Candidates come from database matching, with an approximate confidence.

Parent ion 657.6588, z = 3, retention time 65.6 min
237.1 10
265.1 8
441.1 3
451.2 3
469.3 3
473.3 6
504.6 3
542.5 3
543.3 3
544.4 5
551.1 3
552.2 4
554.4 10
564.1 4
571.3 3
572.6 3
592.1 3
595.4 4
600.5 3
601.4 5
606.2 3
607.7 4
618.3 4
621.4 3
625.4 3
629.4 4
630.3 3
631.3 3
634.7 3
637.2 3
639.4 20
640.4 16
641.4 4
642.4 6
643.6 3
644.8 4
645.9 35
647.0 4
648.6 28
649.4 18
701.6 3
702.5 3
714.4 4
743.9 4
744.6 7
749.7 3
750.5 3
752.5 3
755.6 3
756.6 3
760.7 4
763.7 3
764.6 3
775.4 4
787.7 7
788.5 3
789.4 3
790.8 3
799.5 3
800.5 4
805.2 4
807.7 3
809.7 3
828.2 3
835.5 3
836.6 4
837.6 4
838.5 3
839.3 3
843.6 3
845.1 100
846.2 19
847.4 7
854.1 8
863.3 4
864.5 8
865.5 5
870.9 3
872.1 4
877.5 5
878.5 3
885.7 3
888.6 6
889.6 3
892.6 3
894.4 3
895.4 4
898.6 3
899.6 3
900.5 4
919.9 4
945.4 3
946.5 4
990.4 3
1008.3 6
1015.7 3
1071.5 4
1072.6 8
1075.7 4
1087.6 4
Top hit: TYDSGNTGVLVNTPVMFR (good)
Chemical formula: C86H135N23O28S | Calculated mass: 1969.9568 Da | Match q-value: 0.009 | Protein: (R)-2-hydroxy-4-methylpentanoate CoA-transferase (hadA, Q5U921) | Protein positions: 340-357 | Species: Clostridioides difficile
Marked peaks: a2 at 237.1; b2 at 265.1; b11²⁺ at 554.4; y6 at 750.5; y16-H2O²⁺ at 845.1; y16²⁺ at 854.1; y7 at 864.5; y7 13C at 865.5; b9 at 895.4

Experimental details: The origin of the sample is Clostridioides difficile 630. Proteins were proteolysed with trypsin. Instrument = LTQ Orbitrap Velos; fragmentation = CID. Fragment tolerance: 0.5 m/z.